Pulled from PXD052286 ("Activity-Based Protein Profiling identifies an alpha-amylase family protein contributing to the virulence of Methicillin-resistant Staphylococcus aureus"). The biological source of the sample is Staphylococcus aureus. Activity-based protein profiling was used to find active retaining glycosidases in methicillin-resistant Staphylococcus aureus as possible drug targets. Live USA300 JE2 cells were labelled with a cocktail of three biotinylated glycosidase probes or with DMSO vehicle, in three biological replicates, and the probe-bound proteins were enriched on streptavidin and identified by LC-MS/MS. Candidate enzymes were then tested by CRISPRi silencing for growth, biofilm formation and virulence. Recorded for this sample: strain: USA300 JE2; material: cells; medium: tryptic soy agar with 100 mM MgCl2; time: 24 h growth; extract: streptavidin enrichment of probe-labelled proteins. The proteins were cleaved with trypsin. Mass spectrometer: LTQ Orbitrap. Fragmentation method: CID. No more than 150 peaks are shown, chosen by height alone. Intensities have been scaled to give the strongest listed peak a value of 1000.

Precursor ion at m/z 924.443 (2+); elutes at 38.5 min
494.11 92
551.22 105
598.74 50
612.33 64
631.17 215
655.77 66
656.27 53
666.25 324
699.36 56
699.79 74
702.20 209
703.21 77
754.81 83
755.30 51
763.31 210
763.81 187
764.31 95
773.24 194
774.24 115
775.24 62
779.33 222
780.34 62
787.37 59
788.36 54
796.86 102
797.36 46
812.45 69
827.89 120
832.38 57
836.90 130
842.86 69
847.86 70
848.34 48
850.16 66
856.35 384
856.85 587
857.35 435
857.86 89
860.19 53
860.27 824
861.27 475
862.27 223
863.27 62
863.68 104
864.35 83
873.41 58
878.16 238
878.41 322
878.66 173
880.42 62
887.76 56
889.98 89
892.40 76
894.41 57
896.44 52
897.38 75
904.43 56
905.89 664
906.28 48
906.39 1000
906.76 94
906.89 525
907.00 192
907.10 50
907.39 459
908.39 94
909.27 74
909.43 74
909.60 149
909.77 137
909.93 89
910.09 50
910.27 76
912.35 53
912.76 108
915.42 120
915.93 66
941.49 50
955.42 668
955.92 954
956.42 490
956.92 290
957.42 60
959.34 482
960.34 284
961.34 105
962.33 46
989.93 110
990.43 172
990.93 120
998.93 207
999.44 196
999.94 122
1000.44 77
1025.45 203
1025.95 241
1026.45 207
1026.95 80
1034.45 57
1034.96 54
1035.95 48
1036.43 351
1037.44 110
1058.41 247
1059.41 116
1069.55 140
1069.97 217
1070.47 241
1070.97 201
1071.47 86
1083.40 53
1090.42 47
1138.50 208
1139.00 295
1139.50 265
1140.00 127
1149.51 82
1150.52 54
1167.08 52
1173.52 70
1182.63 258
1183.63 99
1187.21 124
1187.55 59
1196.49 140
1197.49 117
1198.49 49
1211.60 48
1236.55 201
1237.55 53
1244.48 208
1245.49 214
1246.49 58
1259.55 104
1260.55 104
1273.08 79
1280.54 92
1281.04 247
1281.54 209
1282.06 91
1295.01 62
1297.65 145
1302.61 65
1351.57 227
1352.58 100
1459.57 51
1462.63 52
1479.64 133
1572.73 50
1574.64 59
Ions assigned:
- 551.22: y4
- 666.25: y5 +D
- 779.33: y6 +L
- 1036.43: y8 +EQ
- 1149.51: y9 +L
- 1236.55: y10 +S
- 1351.57: y11 +D
- 1479.64: y12 +Q
- 796.86: y13²⁺ +L
- 832.38: y14²⁺ +A
- 612.33: b6
- 699.36: b7 +S
- 812.45: b8 +L
- 941.49: b9 +E
- 1069.55: b10 +Q
- 1182.63: b11 +L
- 1297.65: b12 +D
- 1572.73: b14 +C[+57.0215]D
- 788.36: y13-NH3²⁺
- 880.42: y15-NH3²⁺
- 915.42: p-H2O²⁺
- 780.34: y6 iso1
- 797.36: y13²⁺ iso1
- 915.93: p-H2O²⁺ iso1
- 1037.44: y8 iso1
- 1150.52: y9 iso1
- 1183.63: b11 iso1
- 1237.55: y10 iso1
- 1352.58: y11 iso1
Sequence: ALALQDSLEQLDC[+57.0215]DTR
Certainty: almost certain
Theoretical neutral mass: 1846.8731 Da; Matched intensity: 14%; Backbone bonds with an ion: 12 of 15; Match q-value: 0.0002; Protein match: Uridylate kinase (pyrH, P65935); Neutral mass: 1846.871 Da